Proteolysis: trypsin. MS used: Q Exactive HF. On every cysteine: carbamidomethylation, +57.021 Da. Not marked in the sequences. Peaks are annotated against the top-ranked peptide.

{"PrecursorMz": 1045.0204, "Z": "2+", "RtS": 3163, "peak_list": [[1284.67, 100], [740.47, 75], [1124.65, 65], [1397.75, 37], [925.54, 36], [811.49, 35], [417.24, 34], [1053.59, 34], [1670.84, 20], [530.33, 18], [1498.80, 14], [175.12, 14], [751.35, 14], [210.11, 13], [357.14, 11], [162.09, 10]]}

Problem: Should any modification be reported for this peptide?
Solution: No, none.

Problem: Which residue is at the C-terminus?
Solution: Arginine, i.e. R.

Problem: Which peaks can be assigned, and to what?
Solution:
m/z 175.12: y1
m/z 417.24: y3
m/z 530.33: y4
m/z 740.47: y6
m/z 811.49: y7
m/z 925.54: y8
m/z 1053.59: y9
m/z 1124.65: y10
m/z 1284.67: y11
m/z 1397.75: y12
m/z 1498.80: y13
m/z 1670.84: y15

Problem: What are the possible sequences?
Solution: DTTTGDTLCAQNAPIILER
Posterior probability: 99%

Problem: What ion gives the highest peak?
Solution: The peak at m/z 1284.67 is the ion y11, which here means the last 11 residues (CAQNAPIILER), charge 1+.

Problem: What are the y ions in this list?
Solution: y1, y3, y4, y6, y7, y8, y9, y10, y11, y12, y13 and y15.